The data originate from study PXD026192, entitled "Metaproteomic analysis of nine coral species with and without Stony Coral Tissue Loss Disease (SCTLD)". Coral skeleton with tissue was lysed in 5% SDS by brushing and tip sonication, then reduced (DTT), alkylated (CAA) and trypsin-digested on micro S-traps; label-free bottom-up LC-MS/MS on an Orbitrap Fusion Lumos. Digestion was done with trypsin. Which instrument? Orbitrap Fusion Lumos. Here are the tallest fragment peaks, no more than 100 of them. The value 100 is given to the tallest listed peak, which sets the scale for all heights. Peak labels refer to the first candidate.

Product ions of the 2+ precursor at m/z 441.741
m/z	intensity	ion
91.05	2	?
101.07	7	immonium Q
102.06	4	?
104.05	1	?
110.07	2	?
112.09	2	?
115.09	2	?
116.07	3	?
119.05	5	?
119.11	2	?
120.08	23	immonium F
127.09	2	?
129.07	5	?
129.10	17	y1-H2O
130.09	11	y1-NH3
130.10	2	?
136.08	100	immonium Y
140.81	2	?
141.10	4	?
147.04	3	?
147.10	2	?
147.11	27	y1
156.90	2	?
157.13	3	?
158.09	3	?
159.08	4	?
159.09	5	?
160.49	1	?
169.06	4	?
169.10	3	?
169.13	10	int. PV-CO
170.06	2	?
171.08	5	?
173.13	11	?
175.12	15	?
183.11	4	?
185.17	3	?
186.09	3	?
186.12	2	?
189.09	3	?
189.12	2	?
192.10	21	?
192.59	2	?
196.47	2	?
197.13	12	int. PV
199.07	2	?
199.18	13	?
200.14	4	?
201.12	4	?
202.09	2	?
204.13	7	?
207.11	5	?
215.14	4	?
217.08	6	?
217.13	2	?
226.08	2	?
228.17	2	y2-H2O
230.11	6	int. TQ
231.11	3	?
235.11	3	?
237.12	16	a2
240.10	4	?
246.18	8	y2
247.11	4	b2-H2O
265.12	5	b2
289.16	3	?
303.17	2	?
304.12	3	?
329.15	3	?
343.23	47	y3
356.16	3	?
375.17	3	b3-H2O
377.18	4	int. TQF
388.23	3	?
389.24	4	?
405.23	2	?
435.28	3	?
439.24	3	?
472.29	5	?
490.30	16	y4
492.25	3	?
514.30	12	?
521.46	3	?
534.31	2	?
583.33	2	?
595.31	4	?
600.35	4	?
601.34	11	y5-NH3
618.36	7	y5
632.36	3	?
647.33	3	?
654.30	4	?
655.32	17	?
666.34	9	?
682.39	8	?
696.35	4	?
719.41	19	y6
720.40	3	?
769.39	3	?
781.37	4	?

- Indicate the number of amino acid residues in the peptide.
  Residue count: 7.

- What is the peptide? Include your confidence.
  1) YTQFPVK | 99%

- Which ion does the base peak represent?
  What appears at m/z 136.08 is immonium Y, namely the immonium ion of tyrosine.

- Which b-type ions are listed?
  b2.

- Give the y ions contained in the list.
  y1, y2, y3, y4, y5 and y6.